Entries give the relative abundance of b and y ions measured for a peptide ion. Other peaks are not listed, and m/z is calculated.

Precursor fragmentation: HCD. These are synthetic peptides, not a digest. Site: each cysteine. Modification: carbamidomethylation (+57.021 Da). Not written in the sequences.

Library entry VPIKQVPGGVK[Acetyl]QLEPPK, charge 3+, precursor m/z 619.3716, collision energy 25
147.1128  5% <y1>, 197.1284  2% <b2>, 244.1656  6% <y2>,
333.2209  1% <b6++>, 341.2183  100% <y3>, 381.7473  3% <b7++>,
438.7687  12% <b9++>, 441.2582  21% <y7++>, 470.2609  11% <y4>,
488.3029  18% <b10++>, 490.7924  5% <y8++>, 519.3031  6% <y9++>,
566.3661  11% <b5>, 573.3557  25% <b11++>, 583.3450  13% <y5>,
596.3402  53% <y11++>, 637.3850  17% <b12++>, 665.4344  33% <b6>,
693.9270  17% <b13++>, 711.4036  26% <y6>, 758.4483  70% <b14++>,
773.9512  9% <y14++>, 806.9747  7% <b15++>, 819.5087  7% <b8>,
830.4932  14% <y15++>, 876.5302  12% <b9>, 879.0197  23% <y16++>,
881.5091  31% <y7>, 975.5986  14% <b10>, 980.5775  2% <y8>,
1094.6205  9% <y10>, 1145.7041  5% <b11>, 1191.6732  7% <y11>

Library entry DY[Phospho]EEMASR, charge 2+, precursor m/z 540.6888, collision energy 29
175.1190  10% <y1>, 262.1510  29% <y2>, 333.1881  56% <y3>,
359.0639  61% <b2>, 464.2286  59% <y4>, 488.1065  31% <b3>,
593.2712  70% <y5>, 617.1490  21% <b4>, 722.3138  100% <y6>,
748.1896  1% <b5>, 965.3434  8% <y7>

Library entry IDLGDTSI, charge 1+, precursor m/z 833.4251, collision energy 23
342.2024  15% <b3>, 492.2300  22% <y5>, 514.2507  59% <b5>,
605.3141  78% <y6>, 615.2985  73% <b6>, 702.3304  100% <b7>

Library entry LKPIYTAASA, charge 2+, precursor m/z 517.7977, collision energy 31
177.0870  100% <y2>, 242.1863  32% <b2>, 248.1241  10% <y3>,
319.1612  2% <y4>, 339.2391  3% <b3>, 358.7207  1% <b6++>,
394.2393  7% <b7++>, 420.2089  4% <y5>, 429.7578  3% <b8++>,
452.3231  2% <b4>, 461.2556  1% <y9++>, 473.2738  2% <b9++>,
583.2722  4% <y6>, 716.4341  5% <b6>, 787.4713  15% <b7>,
793.4091  11% <y8>, 858.5084  21% <b8>, 921.5040  2% <y9>,
945.5404  4% <b9>

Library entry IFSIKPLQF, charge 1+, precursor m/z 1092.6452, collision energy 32
261.1598  51% <b2>, 294.1448  22% <y2>, 348.1918  100% <b3>,
461.2758  15% <b4>, 504.2816  54% <y4>, 632.3766  48% <y5>,
686.4236  12% <b6>, 927.5662  14% <b8>

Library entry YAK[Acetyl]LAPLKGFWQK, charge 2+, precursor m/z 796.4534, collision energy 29
147.1128  8% <y1>, 235.1077  5% <b2>, 275.1714  8% <y2>,
405.2133  100% <b3>, 461.2507  9% <y3>, 502.2898  3% <y8++>,
518.2973  18% <b4>, 537.8083  3% <y9++>, 589.3344  17% <b5>,
608.3191  3% <y4>, 665.3406  15% <y5>, 679.4032  30% <y11++>,
714.9218  12% <y12++>, 793.4355  9% <y6>, 906.5196  2% <y7>,
984.5877  1% <b9>, 1003.5724  88% <y8>, 1074.6095  55% <y9>,
1131.6561  6% <b10>, 1187.6935  29% <y10>, 1317.7354  6% <b11>,
1357.7991  3% <y11>, 1445.7939  2% <b12>

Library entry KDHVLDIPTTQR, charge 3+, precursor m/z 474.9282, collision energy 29
175.1190  4% <y1>, 297.1739  2% <b5++>, 301.6665  66% <y5++>,
303.1775  2% <y2>, 354.6874  38% <b6++>, 358.2085  2% <y6++>,
381.1881  4% <b3>, 404.2252  14% <y3>, 411.2294  12% <b7++>,
480.2565  8% <b4>, 505.2729  30% <y4>, 593.3406  5% <b5>,
602.3256  100% <y5>, 708.3675  42% <b6>, 715.4097  3% <y6>,
821.4516  17% <b7>, 830.4366  5% <y7>

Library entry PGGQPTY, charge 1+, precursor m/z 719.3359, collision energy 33
155.0815  10% <b2>, 212.1030  18% <b3>, 283.1288  13% <y2>,
340.1616  100% <b4>, 380.1816  53% <y3>, 437.2143  9% <b5>,
538.2620  4% <b6>

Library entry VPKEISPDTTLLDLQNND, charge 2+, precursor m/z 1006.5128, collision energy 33
134.0448  3% <y1>, 197.1284  29% <b2>, 248.0877  47% <y2>,
325.2234  31% <b3>, 362.1306  87% <y3>, 454.2660  80% <b4>,
484.2584  4% <b9++>, 490.1892  46% <y4>, 534.7822  27% <b10++>,
567.3501  91% <b5>, 591.3243  31% <b11++>, 603.2733  14% <y5>,
647.8663  10% <b12++>, 654.3821  100% <b6>, 705.3798  58% <b13++>,
718.3002  4% <y6>, 751.4349  6% <b7>, 761.9218  6% <b14++>,
825.9510  4% <b15++>, 831.3843  7% <y7>, 866.4618  24% <b8>,
882.9725  3% <b16++>, 939.9940  3% <b17++>, 944.4683  4% <y8>,
956.9786  2% <y17++>, 967.5095  20% <b9>, 1068.5571  40% <b10>,
1181.6412  49% <b11>, 1294.7253  52% <b12>, 1358.6434  6% <y12>,
1409.7522  58% <b13>, 1445.6754  2% <y13>, 1522.8363  28% <b14>,
1650.8949  16% <b15>